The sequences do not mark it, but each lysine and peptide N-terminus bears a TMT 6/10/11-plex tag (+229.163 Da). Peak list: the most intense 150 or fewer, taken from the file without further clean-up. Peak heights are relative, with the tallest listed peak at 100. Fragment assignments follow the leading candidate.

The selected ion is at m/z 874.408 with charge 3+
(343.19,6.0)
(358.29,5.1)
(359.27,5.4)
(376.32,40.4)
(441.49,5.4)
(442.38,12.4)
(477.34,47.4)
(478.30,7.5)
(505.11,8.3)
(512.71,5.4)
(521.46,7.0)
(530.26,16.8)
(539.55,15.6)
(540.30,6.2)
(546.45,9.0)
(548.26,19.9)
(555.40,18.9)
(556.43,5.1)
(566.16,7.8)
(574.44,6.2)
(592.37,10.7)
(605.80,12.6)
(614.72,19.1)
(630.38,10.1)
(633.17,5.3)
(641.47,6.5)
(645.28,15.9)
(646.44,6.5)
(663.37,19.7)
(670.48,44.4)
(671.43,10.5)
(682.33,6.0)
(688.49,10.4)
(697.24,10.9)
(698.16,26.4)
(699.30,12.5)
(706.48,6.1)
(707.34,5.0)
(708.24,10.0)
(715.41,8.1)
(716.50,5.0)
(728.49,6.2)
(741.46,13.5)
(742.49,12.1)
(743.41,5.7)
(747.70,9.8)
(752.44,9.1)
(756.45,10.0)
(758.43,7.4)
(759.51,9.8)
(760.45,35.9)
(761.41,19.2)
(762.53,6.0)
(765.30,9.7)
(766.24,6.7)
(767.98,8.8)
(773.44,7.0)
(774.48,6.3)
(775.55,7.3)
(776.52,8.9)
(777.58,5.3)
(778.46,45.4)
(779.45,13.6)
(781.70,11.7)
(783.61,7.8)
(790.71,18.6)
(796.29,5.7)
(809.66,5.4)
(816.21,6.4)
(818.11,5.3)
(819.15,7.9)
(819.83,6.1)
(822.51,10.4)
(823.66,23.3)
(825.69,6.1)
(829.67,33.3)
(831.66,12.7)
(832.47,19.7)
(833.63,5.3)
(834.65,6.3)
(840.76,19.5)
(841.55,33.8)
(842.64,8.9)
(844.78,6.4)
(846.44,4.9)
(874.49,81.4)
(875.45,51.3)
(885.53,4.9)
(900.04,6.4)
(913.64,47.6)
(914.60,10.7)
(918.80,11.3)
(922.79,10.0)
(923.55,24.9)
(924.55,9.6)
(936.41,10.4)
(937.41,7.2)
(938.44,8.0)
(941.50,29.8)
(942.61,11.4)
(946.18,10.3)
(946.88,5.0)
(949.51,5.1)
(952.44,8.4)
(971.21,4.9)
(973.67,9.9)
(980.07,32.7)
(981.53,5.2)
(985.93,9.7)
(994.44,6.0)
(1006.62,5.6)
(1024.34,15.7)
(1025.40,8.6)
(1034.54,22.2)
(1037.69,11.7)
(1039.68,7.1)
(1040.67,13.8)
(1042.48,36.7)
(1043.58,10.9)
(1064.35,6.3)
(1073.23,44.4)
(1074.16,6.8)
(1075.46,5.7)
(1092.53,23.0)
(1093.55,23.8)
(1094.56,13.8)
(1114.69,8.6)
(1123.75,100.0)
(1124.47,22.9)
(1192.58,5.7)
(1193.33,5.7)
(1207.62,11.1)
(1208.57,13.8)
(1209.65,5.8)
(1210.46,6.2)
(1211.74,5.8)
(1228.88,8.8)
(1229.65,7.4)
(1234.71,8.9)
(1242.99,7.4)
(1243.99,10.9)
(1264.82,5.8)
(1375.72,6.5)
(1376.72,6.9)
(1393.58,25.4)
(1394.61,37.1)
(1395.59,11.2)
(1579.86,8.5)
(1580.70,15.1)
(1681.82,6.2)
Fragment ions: y1 = 376.32, y2 = 477.34, y3 = 548.26, y4 = 663.37, y5 = 778.46, y6 = 941.50, y7 = 1042.48, y11^2 = 765.30, b2 = 521.46, b3 = 592.37, b4 = 706.48, b6 = 936.41, b8 = 1092.53, b9 = 1207.62, b11 = 1393.58, b11^2 = 697.24, b12^2 = 790.71, b15^2 = 980.07, b16^2 = 1037.69, b17^2 = 1073.23, b18^2 = 1123.75, y1-NH3 = 359.27, y5-H2O = 760.45, y9-H2O^2 = 670.48, b8-NH3 = 1075.46, b14-H2O^2 = 913.64, b18-H2O^2 = 1114.69, y2 isotope = 478.30, y5 isotope = 779.45, b6 isotope = 937.41, y6 isotope = 942.61, y7 isotope = 1043.58
Potential peptides:
- QYANDN[Deamidated]GVDGEWTYDDATK 65%
- QYAN[Deamidated]DNGVDGEWTYDDATK 25%
Localization is not certain.
From protein: Immunoglobulin G-binding protein G (spg, P06654)
Position in protein: 258-276
Precursor neutral mass: 2620.202 Da

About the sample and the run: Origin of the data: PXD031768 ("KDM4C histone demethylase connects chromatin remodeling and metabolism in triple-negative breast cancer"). Sample organism: Homo sapiens. The sample: extract: KDM4C chromatin immunoprecipitation (RIME). Protein digestion was performed with trypsin. Mass spectrometer: LTQ Orbitrap Velos. Fragmentation method: CID. Low-resolution MS/MS; allow 0.5 m/z on fragment masses.